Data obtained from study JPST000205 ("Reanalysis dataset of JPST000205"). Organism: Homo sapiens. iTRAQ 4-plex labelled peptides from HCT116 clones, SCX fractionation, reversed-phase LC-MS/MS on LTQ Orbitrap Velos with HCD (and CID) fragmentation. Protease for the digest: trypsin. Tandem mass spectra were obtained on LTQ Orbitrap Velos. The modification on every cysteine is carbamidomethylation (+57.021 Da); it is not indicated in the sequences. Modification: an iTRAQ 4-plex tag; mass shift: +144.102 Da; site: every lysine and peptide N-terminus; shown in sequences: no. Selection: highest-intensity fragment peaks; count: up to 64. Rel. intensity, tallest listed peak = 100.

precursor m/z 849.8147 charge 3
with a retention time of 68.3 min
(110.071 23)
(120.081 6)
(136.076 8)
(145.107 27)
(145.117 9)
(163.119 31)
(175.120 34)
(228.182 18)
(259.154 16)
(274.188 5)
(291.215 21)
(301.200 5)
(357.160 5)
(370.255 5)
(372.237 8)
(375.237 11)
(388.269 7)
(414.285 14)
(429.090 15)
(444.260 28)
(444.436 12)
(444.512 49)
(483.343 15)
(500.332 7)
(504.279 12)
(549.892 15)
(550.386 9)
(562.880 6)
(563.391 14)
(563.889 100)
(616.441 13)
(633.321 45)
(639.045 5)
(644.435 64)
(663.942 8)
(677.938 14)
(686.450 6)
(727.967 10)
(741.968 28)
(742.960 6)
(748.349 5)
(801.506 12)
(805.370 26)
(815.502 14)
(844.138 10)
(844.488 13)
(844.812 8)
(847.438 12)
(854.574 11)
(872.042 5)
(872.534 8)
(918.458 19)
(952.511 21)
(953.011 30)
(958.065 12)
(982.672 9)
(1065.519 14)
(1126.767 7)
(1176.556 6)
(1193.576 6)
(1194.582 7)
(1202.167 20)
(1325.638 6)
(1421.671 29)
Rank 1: NLKPIKPMQFLGDEETVR [99%]
Matched intensity: 59% | Backbone bonds with an ion: 15 of 17 | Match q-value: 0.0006 | Protein's organism: Homo sapiens | Measured neutral mass: 2546.422 Da | Order taken from the database: P4-I5, P7-M8
Fragment assignments:
(110.071 23) (n/a)
(120.081 6) (Imm-F)
(136.076 8) (n/a)
(145.107 27) (n/a)
(145.117 9) (n/a)
(163.119 31) (n/a)
(175.120 34) (y1)
(228.182 18) (n/a)
(259.154 16) (b1)
(274.188 5) (y2)
(291.215 21) (n/a)
(301.200 5) (n/a)
(357.160 5) (internal-PMQ)
(370.255 5) (internal-KP)
(372.237 8) (b2)
(375.237 11) (y3)
(388.269 7) (n/a)
(414.285 14) (n/a)
(429.090 15) (n/a)
(444.260 28) (n/a)
(444.436 12) (n/a)
(444.512 49) (n/a)
(483.343 15) (internal-LKP)
(500.332 7) (n/a)
(504.279 12) (y4)
(549.892 15) (n/a)
(550.386 9) (n/a)
(562.880 6) (n/a)
(563.391 14) (n/a)
(563.889 100) (b6^2)
(616.441 13) (a3)
(633.321 45) (y5)
(639.045 5) (n/a)
(644.435 64) (b3)
(663.942 8) (n/a)
(677.938 14) (b8^2)
(686.450 6) (n/a)
(727.967 10) (n/a)
(741.968 28) (b9^2)
(742.960 6) (n/a)
(748.349 5) (y6)
(801.506 12) (n/a)
(805.370 26) (y7)
(815.502 14) (b10^2)
(844.138 10) (parent-NH3^3)
(844.488 13) (n/a)
(844.812 8) (n/a)
(847.438 12) (y13^2)
(854.574 11) (b5)
(872.042 5) (b11^2)
(872.534 8) (n/a)
(918.458 19) (y8)
(952.511 21) (y15^2)
(953.011 30) (y15^2 M+1)
(958.065 12) (b13^2)
(982.672 9) (n/a)
(1065.519 14) (y9)
(1126.767 7) (b6)
(1176.556 6) (y10-NH3)
(1193.576 6) (y10)
(1194.582 7) (y10 M+1)
(1202.167 20) (n/a)
(1325.638 6) (n/a)
(1421.671 29) (y12)